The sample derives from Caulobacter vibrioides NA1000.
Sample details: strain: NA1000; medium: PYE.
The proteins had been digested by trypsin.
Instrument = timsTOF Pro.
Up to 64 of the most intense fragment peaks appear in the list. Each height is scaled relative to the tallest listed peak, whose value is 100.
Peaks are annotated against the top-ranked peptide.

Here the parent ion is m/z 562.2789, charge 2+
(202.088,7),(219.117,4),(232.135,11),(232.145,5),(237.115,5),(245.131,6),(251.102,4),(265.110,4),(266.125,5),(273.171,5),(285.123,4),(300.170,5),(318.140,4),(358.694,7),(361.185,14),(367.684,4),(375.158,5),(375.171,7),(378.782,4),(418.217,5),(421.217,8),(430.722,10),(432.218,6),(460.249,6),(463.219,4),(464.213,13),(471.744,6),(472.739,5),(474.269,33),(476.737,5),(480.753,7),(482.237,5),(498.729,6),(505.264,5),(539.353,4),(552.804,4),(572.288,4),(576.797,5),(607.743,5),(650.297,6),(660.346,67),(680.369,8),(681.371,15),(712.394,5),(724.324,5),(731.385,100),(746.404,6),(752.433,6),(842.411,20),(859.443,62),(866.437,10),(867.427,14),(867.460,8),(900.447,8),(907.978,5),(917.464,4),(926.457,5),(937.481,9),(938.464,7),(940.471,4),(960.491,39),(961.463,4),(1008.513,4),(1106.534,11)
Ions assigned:
361.185	y3 +EGR
474.269	y4 +I
660.346	y5 +W
731.385	y6 +A
859.443	y7 +Q
960.491	y8 +T
480.753	y8^2+
464.213	b4
650.297	b5 +W
842.411	y7-NH3
421.217	y7-H2O^2+
471.744	y8-H2O^2+
375.171	b3-H2O
300.170	internal WI
Likeliest peptide: YTQAWIEGR
Confidence: 0.65
Other possibilities: YTQAWLEGR, probability 0.30
Precursor neutral mass: 1122.543 Da